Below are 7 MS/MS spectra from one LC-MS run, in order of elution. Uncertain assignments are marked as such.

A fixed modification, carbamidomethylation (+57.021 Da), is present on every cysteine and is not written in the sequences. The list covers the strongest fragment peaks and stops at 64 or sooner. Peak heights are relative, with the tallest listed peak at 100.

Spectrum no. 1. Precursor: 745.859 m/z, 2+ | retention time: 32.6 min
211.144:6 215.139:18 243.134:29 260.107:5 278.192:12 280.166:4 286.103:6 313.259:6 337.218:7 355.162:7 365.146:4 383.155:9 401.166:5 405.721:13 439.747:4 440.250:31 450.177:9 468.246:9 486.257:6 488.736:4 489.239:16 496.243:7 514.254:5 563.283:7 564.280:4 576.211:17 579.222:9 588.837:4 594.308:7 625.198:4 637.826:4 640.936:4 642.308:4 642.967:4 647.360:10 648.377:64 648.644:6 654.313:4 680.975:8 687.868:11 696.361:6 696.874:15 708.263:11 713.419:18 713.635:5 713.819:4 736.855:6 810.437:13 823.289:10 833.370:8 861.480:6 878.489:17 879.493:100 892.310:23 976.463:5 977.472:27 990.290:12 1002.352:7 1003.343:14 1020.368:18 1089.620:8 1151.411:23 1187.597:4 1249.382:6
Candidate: ESSPIPS[Phospho]PTSDR[Label:13C(6)]K[Label:2H(4)]
Confidence: 98%
Chemical formula: C52[13C]6H94[2H]4N17O26P
Theoretical neutral mass: 1489.7059 Da
Cleavages seen: 6 of 12
Interpreted peaks:
286.103	b3-H2O
313.259	y2
383.155	b4-H2O
401.166	b4
440.250	y8-H3PO4 2+
486.257	a5
489.239	y8 2+
496.243	b5-H2O
514.254	b5
588.837	y11-H3PO4 2+
594.308	y10 2+
637.826	y11 2+
696.874	precursor-H3PO4 2+
713.419	y6
736.855	precursor-H2O 2+
879.493	y8-H3PO4
977.472	y8
1089.620	y10-H3PO4
1187.597	y10

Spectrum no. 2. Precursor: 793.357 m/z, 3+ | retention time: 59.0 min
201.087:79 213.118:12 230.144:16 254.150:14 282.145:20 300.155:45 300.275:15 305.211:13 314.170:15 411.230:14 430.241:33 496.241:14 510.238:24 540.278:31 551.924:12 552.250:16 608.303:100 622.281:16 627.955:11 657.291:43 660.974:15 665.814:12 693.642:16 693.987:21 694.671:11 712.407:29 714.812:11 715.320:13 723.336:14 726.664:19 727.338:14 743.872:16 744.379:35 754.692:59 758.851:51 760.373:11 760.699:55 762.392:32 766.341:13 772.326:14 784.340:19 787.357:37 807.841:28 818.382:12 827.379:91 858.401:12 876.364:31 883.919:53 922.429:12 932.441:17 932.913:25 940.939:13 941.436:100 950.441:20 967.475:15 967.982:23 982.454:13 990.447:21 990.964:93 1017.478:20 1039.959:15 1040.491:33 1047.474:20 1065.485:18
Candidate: EAVVDLHADDSR[Label:13C(6)]IS[Phospho]EDETER[Label:13C(6)]
Confidence: 65%
Alternatives: EAVVDLHADDS[Phospho]R[Label:13C(6)]ISEDETER[Label:13C(6)], probability 35%
Localization is not certain.
Interpreted peaks, assuming the first:
201.087	b2
282.145	b3-H2O
300.155	b3
314.170	VVD internal
411.230	y3
496.241	b5-H2O
540.278	y4
608.303	y10-H3PO4 2+
657.291	y10 2+
665.814	y11-H3PO4 2+
693.642	y17 3+
714.812	y11 2+
715.320	y11 2+ iso1
723.336	y12-H3PO4 2+
726.664	y18 3+
758.851	y13-H3PO4 2+
760.699	precursor-H3PO4 3+
766.341	y6-H2O
772.326	y12 2+
784.340	y6
787.357	precursor-H2O 3+
807.841	y13 2+
827.379	y14-H3PO4 2+
876.364	y14 2+
883.919	y15-H3PO4 2+
932.441	b9-H2O
932.913	y15 2+
941.436	y16-H3PO4 2+
950.441	b9
990.964	y17-H3PO4 2+
1039.959	y17 2+
1040.491	y18-H3PO4 2+
1047.474	b10-H2O
1065.485	b10

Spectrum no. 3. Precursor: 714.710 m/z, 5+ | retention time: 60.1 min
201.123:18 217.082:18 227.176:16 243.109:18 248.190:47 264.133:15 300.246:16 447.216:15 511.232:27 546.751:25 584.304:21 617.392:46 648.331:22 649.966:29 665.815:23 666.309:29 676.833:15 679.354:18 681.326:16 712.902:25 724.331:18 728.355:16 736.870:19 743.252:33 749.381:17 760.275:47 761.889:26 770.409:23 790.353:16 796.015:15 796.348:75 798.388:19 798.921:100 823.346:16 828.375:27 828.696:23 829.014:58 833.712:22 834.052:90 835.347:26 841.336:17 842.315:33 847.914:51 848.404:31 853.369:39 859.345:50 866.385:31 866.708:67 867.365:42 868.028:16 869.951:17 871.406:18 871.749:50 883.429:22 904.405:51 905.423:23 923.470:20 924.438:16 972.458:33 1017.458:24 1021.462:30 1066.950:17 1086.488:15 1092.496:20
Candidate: DTNQEDGVIISEHGEDEMDMES[Phospho]EK[Label:2H(4)]EEEK[Label:2H(4)]PK[Label:2H(4)]
Confidence: 90%
Chemical formula: C140H210[2H]12N37O65PS2
Theoretical neutral mass: 3568.5136 Da
Cleavages seen: 7 of 29
Interpreted peaks:
217.082	b2
248.190	y2
679.354	y11-H3PO4 2+
728.355	y11 2+
736.870	y12-H3PO4 2+
743.252	b7-NH3
760.275	b7
829.014	y20 3+
841.336	b8-H2O
842.315	b8-NH3
859.345	b8
866.708	y21 3+
904.405	y22 3+
924.438	y15-H3PO4 2+
1017.458	y17-H3PO4 2+

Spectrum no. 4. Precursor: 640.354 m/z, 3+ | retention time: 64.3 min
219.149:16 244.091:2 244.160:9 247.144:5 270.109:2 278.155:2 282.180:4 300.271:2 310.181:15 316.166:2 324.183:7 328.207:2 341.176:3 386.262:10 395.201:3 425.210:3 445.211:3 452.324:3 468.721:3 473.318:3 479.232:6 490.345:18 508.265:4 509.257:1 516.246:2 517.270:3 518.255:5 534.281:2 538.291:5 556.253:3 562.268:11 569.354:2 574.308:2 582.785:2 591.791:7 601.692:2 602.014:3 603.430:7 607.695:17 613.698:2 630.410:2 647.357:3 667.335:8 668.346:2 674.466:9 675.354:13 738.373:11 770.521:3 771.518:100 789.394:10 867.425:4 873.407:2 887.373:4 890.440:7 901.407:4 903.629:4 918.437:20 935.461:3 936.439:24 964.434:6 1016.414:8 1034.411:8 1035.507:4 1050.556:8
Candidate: DR[Label:13C(6)]SNT[Phospho]LNEK[Label:2H(4)]PALPVIR[Label:13C(6)]
Confidence: 85%
Alternatives: DR[Label:13C(6)]S[Phospho]NTLNEK[Label:2H(4)]PALPVIR[Label:13C(6)], probability 10%
Localization is not certain.
Chemical formula: C66[13C]12H132[2H]4N25O28P
Theoretical neutral mass: 1918.0378 Da
Cleavages seen: 10 of 15
Interpreted peaks, assuming the first:
244.091	NE internal
278.155	b2
282.180	PAL internal
386.262	y7 2+
395.201	b7-H3PO4 2+
452.324	y8 2+
473.318	y4-NH3
479.232	b4
490.345	y4
562.268	b5-H3PO4
574.308	b10-H3PO4 2+
602.014	y15 3+
603.430	y5
607.695	precursor-H3PO4 3+
630.410	y11 2+
674.466	y6
675.354	b6-H3PO4
771.518	y7
789.394	b7-H3PO4
887.373	b7
918.437	b8-H3PO4
1016.414	b8
1050.556	b9-H3PO4

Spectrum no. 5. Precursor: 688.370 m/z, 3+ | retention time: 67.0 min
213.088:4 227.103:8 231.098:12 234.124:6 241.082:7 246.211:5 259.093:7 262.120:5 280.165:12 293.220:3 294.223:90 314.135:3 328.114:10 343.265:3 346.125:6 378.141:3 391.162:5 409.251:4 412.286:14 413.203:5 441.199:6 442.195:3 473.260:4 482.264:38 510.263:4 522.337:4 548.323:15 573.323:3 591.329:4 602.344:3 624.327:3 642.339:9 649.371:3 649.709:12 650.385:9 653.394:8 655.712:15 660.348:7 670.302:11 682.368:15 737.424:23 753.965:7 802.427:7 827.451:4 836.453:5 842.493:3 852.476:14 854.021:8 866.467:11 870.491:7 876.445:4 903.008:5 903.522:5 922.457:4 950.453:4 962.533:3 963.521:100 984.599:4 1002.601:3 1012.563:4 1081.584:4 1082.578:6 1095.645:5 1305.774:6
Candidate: EESLK[Label:2H(4)]S[Phospho]PLK[Label:2H(4)]PESQLDLR[Label:13C(6)]
Confidence: 99%
Chemical formula: C79[13C]6H138[2H]8N23O33P
Theoretical neutral mass: 2062.0894 Da
Cleavages seen: 11 of 16
Interpreted peaks:
227.103	PE internal
231.098	a2
241.082	b2-H2O
246.211	LK[Label:2H(4)] internal
259.093	b2
294.223	y2
314.135	PES internal
328.114	b3-H2O
343.265	PLK[Label:2H(4)] internal
346.125	b3
378.141	S[Phospho]PL internal
409.251	y3
441.199	b4-H2O
442.195	PESQ internal
473.260	y8-H2O 2+
482.264	y8 2+
510.263	LK[Label:2H(4)]S[Phospho]P internal
522.337	y4
548.323	y9 2+
573.323	b5-H2O
591.329	b5
602.344	y15 3+
653.394	y11 2+
655.712	precursor-H3PO4 3+
660.348	b6-H3PO4
670.302	PESQLD internal
682.368	precursor-H2O 3+
737.424	y6
753.965	y13-H3PO4 2+
836.453	b15-H3PO4 2+
854.021	y15-H3PO4 2+
866.467	y7
870.491	b8-H3PO4
876.445	b15-H2O 2+
903.008	y15 2+
950.453	b8-H2O
963.521	y8
1002.601	b9-H3PO4
1082.578	b9-H2O
1095.645	y9
1305.774	y11

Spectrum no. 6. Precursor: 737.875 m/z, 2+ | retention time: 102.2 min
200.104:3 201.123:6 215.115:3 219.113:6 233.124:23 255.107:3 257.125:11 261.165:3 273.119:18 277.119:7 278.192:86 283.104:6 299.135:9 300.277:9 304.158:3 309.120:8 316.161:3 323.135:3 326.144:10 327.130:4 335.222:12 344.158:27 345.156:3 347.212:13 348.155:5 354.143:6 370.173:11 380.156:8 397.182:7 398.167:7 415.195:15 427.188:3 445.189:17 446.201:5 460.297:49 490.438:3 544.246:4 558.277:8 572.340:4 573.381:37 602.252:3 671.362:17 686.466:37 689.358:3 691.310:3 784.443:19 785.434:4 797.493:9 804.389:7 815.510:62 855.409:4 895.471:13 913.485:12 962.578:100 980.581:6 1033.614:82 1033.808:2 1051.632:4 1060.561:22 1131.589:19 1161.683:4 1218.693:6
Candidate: ASGQAFELILS[Phospho]PR[Label:13C(6)]
Confidence: 99%
Chemical formula: C56[13C]6H102N17O22P
Theoretical neutral mass: 1473.7324 Da
Cleavages seen: 8 of 12
Interpreted peaks:
200.104	QA internal
219.113	AF internal
255.107	SGQ-H2O internal
257.125	GQA internal
261.165	y2-NH3
273.119	SGQ internal
277.119	FE internal
278.192	y2
316.161	a4
326.144	b4-H2O
327.130	b4-NH3
344.158	b4
347.212	y3-H3PO4
348.155	AFE internal
397.182	b5-H2O
398.167	b5-NH3
415.195	b5
427.188	y3-H2O
445.189	y3
460.297	y4-H3PO4
544.246	b6-H2O
558.277	y4
573.381	y5-H3PO4
671.362	y5
686.466	y6-H3PO4
691.310	b7
784.443	y6
804.389	b8
815.510	y7-H3PO4
895.471	y7-H2O
913.485	y7
962.578	y8-H3PO4
1033.614	y9-H3PO4
1060.561	y8
1131.589	y9
1161.683	y10-H3PO4
1218.693	y11-H3PO4

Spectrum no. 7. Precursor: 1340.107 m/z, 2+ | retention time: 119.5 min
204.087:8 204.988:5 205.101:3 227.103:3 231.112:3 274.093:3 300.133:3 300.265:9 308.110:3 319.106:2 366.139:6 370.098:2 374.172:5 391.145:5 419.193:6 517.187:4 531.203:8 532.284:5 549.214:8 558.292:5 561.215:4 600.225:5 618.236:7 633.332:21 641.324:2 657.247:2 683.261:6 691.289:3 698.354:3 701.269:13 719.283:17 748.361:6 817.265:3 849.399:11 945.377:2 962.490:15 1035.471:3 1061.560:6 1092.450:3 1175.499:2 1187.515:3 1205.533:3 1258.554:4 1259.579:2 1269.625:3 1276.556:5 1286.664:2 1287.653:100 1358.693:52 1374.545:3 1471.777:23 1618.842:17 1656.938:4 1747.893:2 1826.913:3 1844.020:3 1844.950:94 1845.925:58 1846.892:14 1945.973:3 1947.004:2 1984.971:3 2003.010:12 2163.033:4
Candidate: TS[Phospho]TFCGTPEFLAPEVLTDTSYTR[Label:13C(6)]
Confidence: 45%
Alternatives: TST[Phospho]FCGTPEFLAPEVLTDTSYTR[Label:13C(6)], probability 30%; T[Phospho]STFCGTPEFLAPEVLTDTSYTR[Label:13C(6)], probability 20%
Localization is not certain.
Interpreted peaks, assuming the first:
227.103	PE internal
319.106	CGT internal
370.098	b3
374.172	PEF internal
419.193	b4-H3PO4
532.284	y4
558.292	PEFLA internal
633.332	y5
748.361	y6
817.265	b7-H2O
849.399	y7
962.490	y8
1061.560	y9
1287.653	y11
1358.693	y12
1374.545	b12-H2O
1471.777	y13
1618.842	y14
1747.893	y15
1826.913	y16-H2O
1844.950	y16
1945.973	y17
2003.010	y18
2163.033	y19

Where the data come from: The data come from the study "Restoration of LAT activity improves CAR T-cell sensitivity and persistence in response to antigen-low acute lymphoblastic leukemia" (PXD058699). Sample: Homo sapiens. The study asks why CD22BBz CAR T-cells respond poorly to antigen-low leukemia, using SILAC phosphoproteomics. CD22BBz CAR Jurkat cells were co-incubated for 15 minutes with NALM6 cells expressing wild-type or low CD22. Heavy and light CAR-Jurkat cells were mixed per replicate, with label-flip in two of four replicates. Recorded for this sample: strain: Jurkat (CD22BBz CAR clone) co-incubated with NALM6; material: cells; time: 15 min co-incubation; extract: phosphopeptides (TiO2 and Fe-NTA enrichment); fraction: high pH fraction 5. The proteins had been digested by trypsin. Mass spectrometer Q Exactive HF-X, fragmentation HCD.